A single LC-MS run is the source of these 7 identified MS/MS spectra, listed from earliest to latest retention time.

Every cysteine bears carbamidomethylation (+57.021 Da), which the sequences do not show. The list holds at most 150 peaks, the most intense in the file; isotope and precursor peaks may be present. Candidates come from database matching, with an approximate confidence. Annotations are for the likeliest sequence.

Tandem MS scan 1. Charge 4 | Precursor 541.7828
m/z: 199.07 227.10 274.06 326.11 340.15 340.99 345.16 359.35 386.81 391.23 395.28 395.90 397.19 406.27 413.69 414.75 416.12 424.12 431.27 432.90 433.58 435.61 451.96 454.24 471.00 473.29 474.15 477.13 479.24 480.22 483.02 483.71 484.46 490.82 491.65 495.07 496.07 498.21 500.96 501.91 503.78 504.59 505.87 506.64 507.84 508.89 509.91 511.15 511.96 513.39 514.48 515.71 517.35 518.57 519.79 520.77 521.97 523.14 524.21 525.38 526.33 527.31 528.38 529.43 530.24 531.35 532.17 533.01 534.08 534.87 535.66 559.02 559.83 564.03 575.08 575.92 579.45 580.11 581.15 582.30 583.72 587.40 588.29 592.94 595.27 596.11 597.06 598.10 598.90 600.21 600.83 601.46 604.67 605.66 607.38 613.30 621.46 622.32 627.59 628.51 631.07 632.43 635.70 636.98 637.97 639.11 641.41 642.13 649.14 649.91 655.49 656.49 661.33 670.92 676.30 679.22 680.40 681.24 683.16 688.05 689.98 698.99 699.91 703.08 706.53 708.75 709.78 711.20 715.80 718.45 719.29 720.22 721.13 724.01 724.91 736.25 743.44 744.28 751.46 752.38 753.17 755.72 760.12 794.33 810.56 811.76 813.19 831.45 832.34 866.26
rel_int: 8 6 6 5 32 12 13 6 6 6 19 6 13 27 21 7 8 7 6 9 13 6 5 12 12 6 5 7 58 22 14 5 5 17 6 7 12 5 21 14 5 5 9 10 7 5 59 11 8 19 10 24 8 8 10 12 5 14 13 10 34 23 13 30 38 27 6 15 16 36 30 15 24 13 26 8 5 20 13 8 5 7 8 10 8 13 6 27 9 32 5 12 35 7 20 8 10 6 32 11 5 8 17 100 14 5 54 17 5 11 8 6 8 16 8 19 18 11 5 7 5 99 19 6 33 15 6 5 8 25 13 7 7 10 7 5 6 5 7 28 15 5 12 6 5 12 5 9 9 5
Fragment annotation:
m/z 345.16: y3
m/z 479.24: y10^2+
m/z 530.24: y5
m/z 592.94: y13^2+
m/z 604.67: b13^2+
m/z 649.91: y14^2+
m/z 661.33: y6
m/z 718.45: y7
m/z 719.29: y7 13C
m/z 724.01: b16^2+
m/z 752.38: b17^2+
Proposed peptide: GGLHTVAVMNVGAPAAGMNAAVR
Confidence: 0.99
Matched intensity: 12%
Backbone bonds with an ion: 7 of 22

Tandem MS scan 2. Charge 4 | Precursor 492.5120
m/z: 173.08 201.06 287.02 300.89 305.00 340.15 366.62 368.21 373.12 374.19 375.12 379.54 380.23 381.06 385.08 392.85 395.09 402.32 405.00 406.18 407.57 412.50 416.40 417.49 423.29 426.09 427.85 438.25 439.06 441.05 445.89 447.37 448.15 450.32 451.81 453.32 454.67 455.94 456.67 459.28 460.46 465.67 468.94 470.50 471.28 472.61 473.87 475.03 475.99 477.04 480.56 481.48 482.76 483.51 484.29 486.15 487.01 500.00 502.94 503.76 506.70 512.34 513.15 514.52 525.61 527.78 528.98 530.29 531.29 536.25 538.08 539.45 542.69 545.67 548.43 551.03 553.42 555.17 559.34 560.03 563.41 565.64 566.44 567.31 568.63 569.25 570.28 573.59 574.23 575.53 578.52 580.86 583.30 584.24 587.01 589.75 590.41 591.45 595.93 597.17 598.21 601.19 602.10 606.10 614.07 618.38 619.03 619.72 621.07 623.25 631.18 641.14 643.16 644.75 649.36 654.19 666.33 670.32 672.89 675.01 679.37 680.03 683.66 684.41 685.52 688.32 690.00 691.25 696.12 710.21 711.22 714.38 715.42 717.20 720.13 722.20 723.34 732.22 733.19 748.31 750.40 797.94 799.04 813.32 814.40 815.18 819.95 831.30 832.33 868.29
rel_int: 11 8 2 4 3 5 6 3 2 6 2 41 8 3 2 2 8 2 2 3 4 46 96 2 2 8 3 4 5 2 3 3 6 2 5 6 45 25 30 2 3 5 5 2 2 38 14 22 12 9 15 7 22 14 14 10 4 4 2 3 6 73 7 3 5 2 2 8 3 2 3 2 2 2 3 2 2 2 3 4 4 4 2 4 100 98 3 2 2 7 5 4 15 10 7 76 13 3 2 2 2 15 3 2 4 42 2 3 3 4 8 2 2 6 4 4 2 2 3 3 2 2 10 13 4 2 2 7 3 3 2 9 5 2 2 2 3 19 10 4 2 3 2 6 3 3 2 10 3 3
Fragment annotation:
m/z 173.08: a2
m/z 201.06: b2
m/z 379.54: y11^3+
m/z 412.50: y12^3+
m/z 426.09: y8^2+
m/z 454.67: y9^2+
m/z 472.61: b9^2+
m/z 512.34: y10^2+
m/z 530.29: b10^2+
m/z 568.63: y11^2+
m/z 583.30: b6-18
m/z 589.75: y17^3+
m/z 601.19: b6
m/z 602.10: b6 13C
m/z 618.38: y12^2+
m/z 683.66: y13^2+
m/z 714.38: b7-18
m/z 715.42: b7-18 13C
m/z 732.22: b7
m/z 733.19: b7 13C
m/z 831.30: b8
m/z 832.33: b8 13C
Proposed peptide: SIATVEMVIDGATGQLPHK
Confidence: 0.99
Matched intensity: 43%
Backbone bonds with an ion: 7 of 18

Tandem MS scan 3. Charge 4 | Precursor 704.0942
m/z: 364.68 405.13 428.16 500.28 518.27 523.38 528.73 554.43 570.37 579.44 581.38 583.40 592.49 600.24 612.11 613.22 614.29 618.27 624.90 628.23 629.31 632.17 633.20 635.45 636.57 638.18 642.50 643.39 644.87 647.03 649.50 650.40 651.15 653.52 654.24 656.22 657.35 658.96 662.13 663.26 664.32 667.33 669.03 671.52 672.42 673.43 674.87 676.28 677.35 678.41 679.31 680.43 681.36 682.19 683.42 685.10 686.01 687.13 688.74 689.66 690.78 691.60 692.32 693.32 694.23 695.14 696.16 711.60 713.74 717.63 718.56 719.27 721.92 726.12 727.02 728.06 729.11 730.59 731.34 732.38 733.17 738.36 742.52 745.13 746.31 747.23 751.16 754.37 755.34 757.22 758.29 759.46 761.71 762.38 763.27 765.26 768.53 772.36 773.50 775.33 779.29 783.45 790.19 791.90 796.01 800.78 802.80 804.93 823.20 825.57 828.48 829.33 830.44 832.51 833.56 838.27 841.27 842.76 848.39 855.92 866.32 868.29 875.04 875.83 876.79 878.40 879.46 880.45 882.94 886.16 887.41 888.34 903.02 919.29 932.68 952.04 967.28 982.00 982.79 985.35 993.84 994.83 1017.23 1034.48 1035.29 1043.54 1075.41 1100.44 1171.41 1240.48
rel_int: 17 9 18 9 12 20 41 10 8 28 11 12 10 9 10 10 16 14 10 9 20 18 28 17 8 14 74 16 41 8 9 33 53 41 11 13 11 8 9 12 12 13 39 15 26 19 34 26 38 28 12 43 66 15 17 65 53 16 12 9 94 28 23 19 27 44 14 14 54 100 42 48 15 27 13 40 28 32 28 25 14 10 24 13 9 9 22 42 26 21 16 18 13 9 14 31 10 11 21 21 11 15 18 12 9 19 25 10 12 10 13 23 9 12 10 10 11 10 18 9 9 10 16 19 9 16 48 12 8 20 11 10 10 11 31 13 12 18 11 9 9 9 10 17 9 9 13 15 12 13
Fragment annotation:
m/z 428.16: y4
m/z 528.73: y11^2+
m/z 614.29: y6
m/z 618.27: b5
m/z 644.87: y13^2+
m/z 680.43: y14^2+
m/z 754.37: b13-18^2+
m/z 879.46: b15^2+
m/z 1240.48: b10
Proposed peptide: IVEYLQSYDEITAMTGDGVNDAPALK
Confidence: 0.90
Matched intensity: 9%
Backbone bonds with an ion: 7 of 25

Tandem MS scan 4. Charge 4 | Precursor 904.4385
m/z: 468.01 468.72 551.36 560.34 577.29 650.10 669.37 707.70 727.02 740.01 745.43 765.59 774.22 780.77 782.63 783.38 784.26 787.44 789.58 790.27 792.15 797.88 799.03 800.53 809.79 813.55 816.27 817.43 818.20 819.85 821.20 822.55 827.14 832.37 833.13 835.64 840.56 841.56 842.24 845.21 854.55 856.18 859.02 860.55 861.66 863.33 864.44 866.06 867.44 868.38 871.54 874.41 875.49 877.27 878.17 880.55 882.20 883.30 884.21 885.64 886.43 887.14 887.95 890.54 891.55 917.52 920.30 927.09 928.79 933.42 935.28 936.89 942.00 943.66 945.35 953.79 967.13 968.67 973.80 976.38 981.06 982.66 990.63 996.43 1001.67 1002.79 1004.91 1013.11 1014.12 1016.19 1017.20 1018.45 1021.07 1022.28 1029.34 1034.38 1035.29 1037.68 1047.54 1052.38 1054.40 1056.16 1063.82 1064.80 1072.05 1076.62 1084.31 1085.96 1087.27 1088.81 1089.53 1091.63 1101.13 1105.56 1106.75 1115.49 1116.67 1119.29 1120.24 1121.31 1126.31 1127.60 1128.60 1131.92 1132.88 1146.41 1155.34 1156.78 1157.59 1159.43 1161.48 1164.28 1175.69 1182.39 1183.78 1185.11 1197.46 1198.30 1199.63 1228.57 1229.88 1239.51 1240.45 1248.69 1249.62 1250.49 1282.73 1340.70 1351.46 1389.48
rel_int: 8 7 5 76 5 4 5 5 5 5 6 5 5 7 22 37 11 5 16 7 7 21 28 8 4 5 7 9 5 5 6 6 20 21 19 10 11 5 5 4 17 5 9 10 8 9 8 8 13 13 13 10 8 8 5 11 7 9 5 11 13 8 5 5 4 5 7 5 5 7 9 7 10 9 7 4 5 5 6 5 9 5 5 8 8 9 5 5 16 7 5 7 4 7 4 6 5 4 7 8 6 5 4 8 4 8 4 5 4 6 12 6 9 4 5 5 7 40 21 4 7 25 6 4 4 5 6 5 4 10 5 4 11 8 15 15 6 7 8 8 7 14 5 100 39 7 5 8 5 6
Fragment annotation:
m/z 560.34: y9^2+ or y4-17
m/z 577.29: y4
m/z 935.28: y7
m/z 1119.29: y9
m/z 1120.24: y9 13C
m/z 1127.60: b21^2+
m/z 1159.43: b11
m/z 1248.69: y10 or b23^2+
m/z 1340.70: b25^2+
Proposed peptide: IGYNPATVPFVPISGWHGDNMLEPSPNM[Oxidation]PWFK
Confidence: 0.90
Matched intensity: 21%
Backbone bonds with an ion: 5 of 31

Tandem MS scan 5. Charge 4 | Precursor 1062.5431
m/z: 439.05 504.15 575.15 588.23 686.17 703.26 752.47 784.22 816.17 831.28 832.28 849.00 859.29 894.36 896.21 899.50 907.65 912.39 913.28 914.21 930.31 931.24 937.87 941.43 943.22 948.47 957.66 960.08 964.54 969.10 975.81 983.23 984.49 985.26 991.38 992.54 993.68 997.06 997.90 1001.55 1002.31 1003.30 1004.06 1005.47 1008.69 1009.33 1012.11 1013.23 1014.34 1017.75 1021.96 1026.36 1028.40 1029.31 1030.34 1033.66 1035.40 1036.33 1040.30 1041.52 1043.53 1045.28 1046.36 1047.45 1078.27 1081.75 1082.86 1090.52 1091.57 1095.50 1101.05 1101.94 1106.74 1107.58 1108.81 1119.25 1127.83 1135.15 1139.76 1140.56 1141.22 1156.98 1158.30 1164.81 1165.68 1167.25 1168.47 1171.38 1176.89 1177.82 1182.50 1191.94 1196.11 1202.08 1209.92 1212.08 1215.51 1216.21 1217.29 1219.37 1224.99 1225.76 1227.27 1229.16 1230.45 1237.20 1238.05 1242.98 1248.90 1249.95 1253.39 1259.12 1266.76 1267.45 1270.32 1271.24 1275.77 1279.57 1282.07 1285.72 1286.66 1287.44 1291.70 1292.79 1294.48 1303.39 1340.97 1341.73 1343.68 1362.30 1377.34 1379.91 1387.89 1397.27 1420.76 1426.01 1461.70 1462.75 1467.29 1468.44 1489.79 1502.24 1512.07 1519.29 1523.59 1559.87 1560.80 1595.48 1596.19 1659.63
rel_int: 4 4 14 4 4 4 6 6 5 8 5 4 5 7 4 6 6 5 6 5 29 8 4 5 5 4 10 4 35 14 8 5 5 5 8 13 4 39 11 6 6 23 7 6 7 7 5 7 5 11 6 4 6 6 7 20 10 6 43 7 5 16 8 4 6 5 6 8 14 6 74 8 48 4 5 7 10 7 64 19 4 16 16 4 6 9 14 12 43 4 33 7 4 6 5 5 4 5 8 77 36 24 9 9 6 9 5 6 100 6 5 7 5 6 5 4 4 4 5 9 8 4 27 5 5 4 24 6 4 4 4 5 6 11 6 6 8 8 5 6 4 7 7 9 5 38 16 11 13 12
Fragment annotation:
m/z 504.15: b4
m/z 575.15: b5
m/z 703.26: b6
m/z 752.47: y7
m/z 831.28: b7
m/z 832.28: b7 13C
m/z 899.50: y8
m/z 930.31: b8
m/z 931.24: b8 13C
m/z 1040.30: y27^3+
m/z 1106.74: y29^3+
m/z 1139.76: y30^3+
m/z 1158.30: y20^2+ or b20-18^2+
m/z 1167.25: b20^2+
m/z 1182.50: y31^3+
m/z 1224.99: y32^3+
m/z 1248.90: y33^3+
m/z 1291.70: y34^3+
m/z 1340.97: y23^2+
m/z 1397.27: y24^2+
m/z 1559.87: y27^2+
m/z 1595.48: y28^2+
m/z 1659.63: y29^2+
Proposed peptide: DFLQAQQVQAPVELYSDWLTVGHVDEFMTFIPIPGKK
Confidence: 0.99
Matched intensity: 33%
Backbone bonds with an ion: 13 of 36

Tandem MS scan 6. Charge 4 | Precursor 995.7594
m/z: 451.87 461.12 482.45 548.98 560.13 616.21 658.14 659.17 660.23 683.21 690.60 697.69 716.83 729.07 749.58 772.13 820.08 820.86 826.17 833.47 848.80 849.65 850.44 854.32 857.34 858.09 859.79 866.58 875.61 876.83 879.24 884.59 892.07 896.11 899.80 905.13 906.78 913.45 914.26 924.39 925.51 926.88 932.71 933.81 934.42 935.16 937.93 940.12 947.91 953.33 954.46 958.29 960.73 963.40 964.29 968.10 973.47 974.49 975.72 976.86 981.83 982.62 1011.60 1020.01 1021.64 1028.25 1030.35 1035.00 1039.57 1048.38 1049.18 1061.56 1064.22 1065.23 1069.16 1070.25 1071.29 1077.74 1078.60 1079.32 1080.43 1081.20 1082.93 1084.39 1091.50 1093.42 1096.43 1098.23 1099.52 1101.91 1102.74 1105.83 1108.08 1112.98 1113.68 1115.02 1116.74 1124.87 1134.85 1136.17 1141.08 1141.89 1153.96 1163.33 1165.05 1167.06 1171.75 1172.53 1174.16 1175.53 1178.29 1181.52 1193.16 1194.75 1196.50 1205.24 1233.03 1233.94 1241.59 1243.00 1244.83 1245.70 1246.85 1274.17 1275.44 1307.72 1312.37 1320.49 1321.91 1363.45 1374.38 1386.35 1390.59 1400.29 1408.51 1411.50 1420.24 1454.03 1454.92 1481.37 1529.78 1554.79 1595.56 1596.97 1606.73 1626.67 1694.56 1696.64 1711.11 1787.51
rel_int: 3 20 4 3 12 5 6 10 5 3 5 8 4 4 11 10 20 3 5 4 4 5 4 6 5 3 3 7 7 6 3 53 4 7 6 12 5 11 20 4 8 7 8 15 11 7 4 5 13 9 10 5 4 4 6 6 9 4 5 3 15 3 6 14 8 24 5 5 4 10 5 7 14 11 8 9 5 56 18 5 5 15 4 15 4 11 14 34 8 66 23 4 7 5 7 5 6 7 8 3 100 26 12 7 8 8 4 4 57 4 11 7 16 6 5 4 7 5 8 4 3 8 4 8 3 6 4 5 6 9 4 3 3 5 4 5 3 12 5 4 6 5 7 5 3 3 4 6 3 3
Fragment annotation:
m/z 461.12: y5
m/z 560.13: y6
m/z 659.17: y7
m/z 660.23: y7 13C
m/z 820.08: y16^2+
m/z 884.59: y17^2+
m/z 924.39: b8
m/z 933.81: y18^2+
m/z 1028.25: y20^2+
m/z 1077.74: y21^2+
m/z 1096.43: a10
m/z 1098.23: b20-18^2+
m/z 1241.59: y24^2+
m/z 1626.67: b14
Proposed peptide: VFQSNANYAENFIQSIVSTVEPALRQEATLVVGGDGR
Confidence: 0.90
Matched intensity: 20%
Backbone bonds with an ion: 11 of 36

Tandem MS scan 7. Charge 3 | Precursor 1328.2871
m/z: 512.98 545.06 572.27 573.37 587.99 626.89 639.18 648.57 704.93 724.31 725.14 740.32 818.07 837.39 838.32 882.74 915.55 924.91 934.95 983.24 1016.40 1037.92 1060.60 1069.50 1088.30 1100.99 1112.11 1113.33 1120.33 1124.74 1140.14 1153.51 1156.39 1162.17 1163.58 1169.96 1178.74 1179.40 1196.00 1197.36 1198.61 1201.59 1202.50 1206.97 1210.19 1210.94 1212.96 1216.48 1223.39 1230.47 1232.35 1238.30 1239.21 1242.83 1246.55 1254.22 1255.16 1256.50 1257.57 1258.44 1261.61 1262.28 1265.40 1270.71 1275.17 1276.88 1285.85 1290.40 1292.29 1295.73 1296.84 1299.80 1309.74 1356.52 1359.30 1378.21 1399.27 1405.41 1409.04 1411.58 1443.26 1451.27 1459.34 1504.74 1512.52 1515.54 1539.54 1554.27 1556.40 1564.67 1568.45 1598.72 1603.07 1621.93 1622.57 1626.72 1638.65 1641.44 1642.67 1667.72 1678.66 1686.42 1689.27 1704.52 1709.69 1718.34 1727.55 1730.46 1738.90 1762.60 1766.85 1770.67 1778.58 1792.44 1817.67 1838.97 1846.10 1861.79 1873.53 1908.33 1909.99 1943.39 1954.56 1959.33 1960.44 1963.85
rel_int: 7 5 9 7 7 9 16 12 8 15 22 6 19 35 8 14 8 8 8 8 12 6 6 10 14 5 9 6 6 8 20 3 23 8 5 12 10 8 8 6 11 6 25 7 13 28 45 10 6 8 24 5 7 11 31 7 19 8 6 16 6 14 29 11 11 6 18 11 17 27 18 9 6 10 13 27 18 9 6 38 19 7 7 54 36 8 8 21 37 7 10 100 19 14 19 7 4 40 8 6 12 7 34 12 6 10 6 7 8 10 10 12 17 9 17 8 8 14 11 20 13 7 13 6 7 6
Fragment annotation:
m/z 648.57: y12^2+
m/z 704.93: y13^2+
m/z 724.31: y7
m/z 837.39: y8
m/z 838.32: y8 13C
m/z 1060.60: y19^2+
m/z 1100.99: b18-18^2+
m/z 1198.61: y11
m/z 1254.22: y22^2+
m/z 1295.73: y12
m/z 1296.84: y12 13C
m/z 1309.74: y23-18^2+
m/z 1512.52: y26^2+
m/z 1564.67: b26-18^2+
m/z 1641.44: y28^2+
m/z 1678.66: b28^2+
m/z 1770.67: y30^2+
Proposed peptide: QGEEEEEEEEEEEEEILEENLLPFTIIPNPLAGR
Confidence: 0.90
Matched intensity: 15%
Backbone bonds with an ion: 11 of 33

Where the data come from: Enzyme: trypsin. The peptide ions were fragmented by CID. Fragments were measured at unit resolution, so match them within 0.5 m/z.